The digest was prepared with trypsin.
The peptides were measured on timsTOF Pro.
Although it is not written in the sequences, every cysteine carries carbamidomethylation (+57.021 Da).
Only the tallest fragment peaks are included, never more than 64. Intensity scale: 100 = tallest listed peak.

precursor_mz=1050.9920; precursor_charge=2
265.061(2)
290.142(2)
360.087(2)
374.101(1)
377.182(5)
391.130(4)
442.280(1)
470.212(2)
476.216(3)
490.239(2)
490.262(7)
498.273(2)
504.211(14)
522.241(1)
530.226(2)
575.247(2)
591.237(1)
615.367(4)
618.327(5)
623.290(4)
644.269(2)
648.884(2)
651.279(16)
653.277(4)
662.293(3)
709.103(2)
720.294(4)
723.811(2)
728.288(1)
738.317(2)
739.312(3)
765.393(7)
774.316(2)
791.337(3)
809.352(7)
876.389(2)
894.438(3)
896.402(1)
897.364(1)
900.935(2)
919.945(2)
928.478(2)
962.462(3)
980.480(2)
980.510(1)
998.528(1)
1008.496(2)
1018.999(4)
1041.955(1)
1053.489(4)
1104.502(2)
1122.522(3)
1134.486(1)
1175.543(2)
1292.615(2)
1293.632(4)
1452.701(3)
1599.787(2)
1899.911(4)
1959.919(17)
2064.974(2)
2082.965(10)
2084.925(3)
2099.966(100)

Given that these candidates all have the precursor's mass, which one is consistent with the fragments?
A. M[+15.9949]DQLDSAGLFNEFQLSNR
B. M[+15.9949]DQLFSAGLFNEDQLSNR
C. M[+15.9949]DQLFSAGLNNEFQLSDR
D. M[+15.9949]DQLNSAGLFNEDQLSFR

C: M[+15.9949]DQLFSAGLNNEFQLSDR. Matches (b and y ions) = 3 for A, 8 for B, 14 for C and 5 for D.

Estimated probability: 0.99
What each peak is:
- 290.14: y2+
- 374.10: b3-NH3+
- 377.18: y3+
- 391.13: b3+
- 476.22: a4+
- 490.26: y4+
- 504.21: b4+
- 618.33: y5+
- 623.29: a5+
- 651.28: b5+
- 720.29: b6-H2O+
- 738.32: b6+
- 765.39: y6+
- 791.34: b7-H2O+
- 809.35: b7+
- 894.44: y7+
- 919.95: y16++
- 1104.50: y9-H2O+
- 1122.52: y9+
- 1292.62: y11+